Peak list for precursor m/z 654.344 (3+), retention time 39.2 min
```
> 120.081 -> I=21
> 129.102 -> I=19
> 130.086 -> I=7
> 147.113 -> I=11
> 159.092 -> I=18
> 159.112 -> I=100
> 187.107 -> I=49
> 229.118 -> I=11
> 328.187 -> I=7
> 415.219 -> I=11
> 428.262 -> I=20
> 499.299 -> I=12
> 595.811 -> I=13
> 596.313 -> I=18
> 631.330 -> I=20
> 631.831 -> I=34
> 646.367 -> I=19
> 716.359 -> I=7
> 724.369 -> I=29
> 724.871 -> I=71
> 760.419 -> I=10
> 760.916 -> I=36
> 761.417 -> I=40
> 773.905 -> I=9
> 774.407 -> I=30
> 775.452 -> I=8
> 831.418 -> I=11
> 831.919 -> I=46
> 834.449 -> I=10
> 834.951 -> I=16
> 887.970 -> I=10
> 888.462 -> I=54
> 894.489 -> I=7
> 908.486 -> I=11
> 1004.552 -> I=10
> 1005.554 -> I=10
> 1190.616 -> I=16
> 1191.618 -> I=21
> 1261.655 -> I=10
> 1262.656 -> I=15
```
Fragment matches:
- y4, 428.26
- y5, 499.30
- y6, 646.37
- y9, 1004.55
- y11, 1190.62
- y11++, 595.81
- y12, 1261.66
- y12++, 631.33
- y13++, 724.37
- y14++, 773.91
- y15++, 831.42
- b2, 187.11
- b4, 415.22
- a2, 159.11
- int(LD), 229.12
- int(VLD), 328.19
- imm F, 120.08
- imm W, 159.09
- y11++ M+1, 596.31
- y9 M+1, 1005.55
- y11 M+1, 1191.62
- y12 M+1, 1262.66
Interpretation: SVLDVWAGETEKFAPGVR
Assignment confidence: 99%
Other contenders: nothing close
PTMs: none
Elemental formula: C89H137N23O27
Bond coverage: 10 of 17
Protein match: Non-specific serine/threonine protein kinase (Amuc_1769, B2UMN1)
Residues: 768-785
Taxon: Akkermansia muciniphila
Precursor neutral mass: 1960.010 Da

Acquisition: The origin of the sample is Akkermansia muciniphila ATCC BAA-835. Sample conditions: strain: MucT (ATCC BAA-835); material: cells; medium: basal medium; treatment: vehicle control; time: 21 h. The peptides come from proteins digested with trypsin. Instrument: Orbitrap Exploris 480; fragmentation: HCD.